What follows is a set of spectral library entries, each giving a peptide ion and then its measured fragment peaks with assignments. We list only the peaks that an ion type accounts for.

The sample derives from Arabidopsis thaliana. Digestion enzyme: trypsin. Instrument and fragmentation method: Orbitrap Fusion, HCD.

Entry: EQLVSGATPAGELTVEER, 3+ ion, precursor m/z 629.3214
-----
(129.066 10) (GA internal);
(141.102 16) (PA-CO internal);
(169.097 22) (PA internal);
(173.093 4) (AT internal);
(173.129 4) (TV-CO internal);
(175.119 13) (y(1));
(187.071 9) (GE internal);
(201.124 5) (TV internal);
(215.139 5) (LT internal);
(216.099 5) (SGA internal);
(226.118 15) (PAG internal);
(240.098 30) (b(2)-H2O);
(241.084 5) (b(2)-NH3);
(258.108 22) (b(2));
(304.162 26) (y(2));
(317.145 4) (SGAT internal);
(327.168 7) (GATP internal);
(353.182 44) (b(3)-H2O);
(355.162 21) (PAGE internal);
(371.194 17) (b(3));
(433.208 25) (y(3));
(452.251 16) (b(4)-H2O);
(468.242 5) (PAGEL internal);
(532.274 31) (y(4));
(539.288 9) (b(5)-H2O);
(541.781 6) (y(10)-H2O^2);
(550.784 57) (y(10)^2);
(614.322 8) (b(6));
(633.322 83) (y(5));
(685.347 11) (b(7));
(699.847 8) (y(14)-H2O^2);
(728.393 4) (y(6)-H2O);
(746.405 53) (y(6));
(768.387 16) (b(8)-H2O);
(786.400 14) (b(8));
(875.447 20) (y(7));
(914.464 6) (y(8)-H2O);
(932.470 100) (y(8));
(985.503 5) (y(9)-H2O);
(1003.507 48) (y(9));
(1100.560 71) (y(10))
-----
Estimated probability: 99%

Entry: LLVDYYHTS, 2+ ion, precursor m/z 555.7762
-----
(86.097 95) (Imm-L/I);
(110.073 21) (Imm-H);
(136.077 15) (Imm-Y);
(199.183 100) (a(2));
(227.179 53) (b(2));
(239.117 8) (HT internal);
(273.137 5) (YH-CO internal);
(301.135 11) (YH internal);
(326.151 24) (y(3)-H2O);
(344.162 29) (y(3));
(378.171 4) (VDY internal);
(464.197 6) (YYH internal);
(489.216 8) (y(4)-H2O);
(507.223 7) (y(4));
(579.228 9) (DYYH internal);
(652.282 7) (y(5)-H2O);
(670.294 10) (y(5));
(767.318 9) (y(6)-H2O);
(785.324 19) (y(6));
(866.384 14) (y(7)-H2O);
(884.395 33) (y(7));
(997.479 5) (y(8))
-----
Estimated probability: 99%

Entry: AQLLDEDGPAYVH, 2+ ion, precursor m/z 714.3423
-----
(110.071 3) (Imm-H);
(136.075 2) (Imm-Y);
(155.081 3) (GP internal);
(156.076 23) (y(1));
(172.107 3) (a(2));
(183.076 26) (b(2)-NH3);
(199.180 6) (LL-CO internal);
(200.103 100) (b(2));
(214.155 2) (QL-CO internal);
(226.118 5) (GPA internal);
(227.174 3) (LL internal);
(235.107 3) (AY internal);
(237.134 2) (y(2)-H2O);
(242.149 2) (QL internal);
(255.145 16) (y(2));
(296.160 4) (b(3)-NH3);
(313.187 39) (b(3));
(332.161 3) (PAY internal);
(342.201 4) (LLD internal);
(389.180 2) (GPAY internal);
(418.209 10) (y(3));
(586.293 8) (y(5));
(643.318 31) (y(6));
(758.344 12) (y(7));
(869.370 5) (y(8)-H2O);
(887.385 11) (y(8));
(1002.412 37) (y(9));
(1097.483 2) (y(10)-H2O);
(1115.495 26) (y(10));
(1228.578 18) (y(11))
-----
Estimated probability: 99%

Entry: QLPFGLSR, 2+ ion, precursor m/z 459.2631
-----
(84.044 4) (Imm-Q-NH3);
(86.096 8) (Imm-L/I);
(101.071 7) (a(1));
(120.080 4) (Imm-F);
(175.118 7) (y(1));
(214.154 39) (a(2));
(224.138 10) (b(2)-H2O);
(225.120 4) (b(2)-NH3);
(242.149 7) (b(2));
(245.126 8) (y(2)-NH3);
(262.150 5) (y(2));
(302.148 7) (PFG internal);
(338.691 25) (y(6)^2);
(415.234 4) (LPFG internal);
(432.255 23) (y(4));
(579.323 30) (y(5));
(658.363 4) (y(6)-H2O);
(659.355 4) (y(6)-NH3);
(676.375 100) (y(6))
-----
Estimated probability: 99%